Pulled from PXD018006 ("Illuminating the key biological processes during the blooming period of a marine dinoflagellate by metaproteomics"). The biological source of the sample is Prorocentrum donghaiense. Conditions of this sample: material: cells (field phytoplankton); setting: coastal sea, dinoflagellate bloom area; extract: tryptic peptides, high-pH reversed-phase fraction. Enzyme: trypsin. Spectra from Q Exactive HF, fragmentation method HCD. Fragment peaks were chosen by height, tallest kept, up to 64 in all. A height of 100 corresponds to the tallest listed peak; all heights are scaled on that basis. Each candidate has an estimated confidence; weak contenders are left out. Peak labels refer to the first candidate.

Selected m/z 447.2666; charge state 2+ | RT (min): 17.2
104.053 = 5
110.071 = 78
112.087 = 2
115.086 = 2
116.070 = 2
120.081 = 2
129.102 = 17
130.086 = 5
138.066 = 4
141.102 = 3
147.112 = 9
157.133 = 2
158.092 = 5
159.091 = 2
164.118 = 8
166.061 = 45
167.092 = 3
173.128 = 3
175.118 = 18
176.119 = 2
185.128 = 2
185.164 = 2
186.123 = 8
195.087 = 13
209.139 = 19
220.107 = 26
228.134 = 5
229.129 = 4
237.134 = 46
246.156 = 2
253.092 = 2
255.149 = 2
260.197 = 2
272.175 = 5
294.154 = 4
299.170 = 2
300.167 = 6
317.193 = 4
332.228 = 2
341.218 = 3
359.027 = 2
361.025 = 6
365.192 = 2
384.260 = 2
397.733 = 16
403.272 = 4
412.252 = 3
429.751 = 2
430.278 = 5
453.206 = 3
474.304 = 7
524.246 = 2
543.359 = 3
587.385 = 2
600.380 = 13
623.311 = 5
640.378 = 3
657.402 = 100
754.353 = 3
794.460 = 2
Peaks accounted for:
175.118 y1
246.156 y2
317.193 y3
430.278 y4
543.359 y5
600.380 y6
657.402 y7
794.460 y8
397.733 y8^2
237.134 b2
294.154 b3
158.092 y1-NH3
229.129 y2-NH3
300.167 y3-NH3
640.378 y7-NH3
209.139 a2
157.133 int LA-CO
167.092 int HG-CO
185.128 int LA
195.087 int HG
228.134 int GGL
341.218 int GGLL
365.192 int HGGL
110.071 H immonium
112.087 R-NH3 immonium
176.119 y1 13C
Putative IDs:
  VHGGLLAAR	90%
Elemental formula: C39H68N14O10; Monoisotopic mass: 892.5243 Da; Mass error: -6.3 ppm; Intensity explained: 64%; Bonds covered: 8 of 8; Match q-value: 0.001; Residues the ladder does not order: none